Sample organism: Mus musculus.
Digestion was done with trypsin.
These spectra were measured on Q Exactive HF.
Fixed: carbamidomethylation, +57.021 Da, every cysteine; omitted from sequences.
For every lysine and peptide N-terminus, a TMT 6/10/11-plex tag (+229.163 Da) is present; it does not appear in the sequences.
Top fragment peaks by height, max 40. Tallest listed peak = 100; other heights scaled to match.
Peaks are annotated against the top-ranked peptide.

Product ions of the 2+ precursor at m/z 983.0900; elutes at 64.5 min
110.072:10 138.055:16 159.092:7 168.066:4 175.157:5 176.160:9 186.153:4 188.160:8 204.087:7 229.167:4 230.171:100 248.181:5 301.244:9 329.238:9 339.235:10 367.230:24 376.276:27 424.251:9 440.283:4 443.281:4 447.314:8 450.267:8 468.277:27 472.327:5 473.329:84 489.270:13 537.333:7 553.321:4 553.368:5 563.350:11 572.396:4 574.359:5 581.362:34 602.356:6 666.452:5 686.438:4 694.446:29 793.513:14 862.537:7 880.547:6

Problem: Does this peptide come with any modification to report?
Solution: No, none.

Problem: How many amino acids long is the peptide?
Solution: 14 residues.

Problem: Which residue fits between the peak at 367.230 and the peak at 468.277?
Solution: The separation is 101.047, consistent with threonine (T) at residue mass 101.048.

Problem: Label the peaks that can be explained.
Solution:
376.276	y1 +K
473.329	y2 +P
572.396	y3 +V
686.438	y4 +N
367.230	b1 +H
468.277	b2 +T
581.362	b3 +I
694.446	b4 +I
793.513	b5 +V
880.547	b6 +S
450.267	b2-H2O
563.350	b3-H2O
862.537	b6-H2O
553.321	b8-H2O²⁺
339.235	a1
440.283	a2
553.368	a3
666.452	a4
110.072	imm. H
159.092	imm. W
230.171	cleaved tag

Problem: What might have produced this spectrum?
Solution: HTIIVSWGGVNVPK
Confidence: 0.99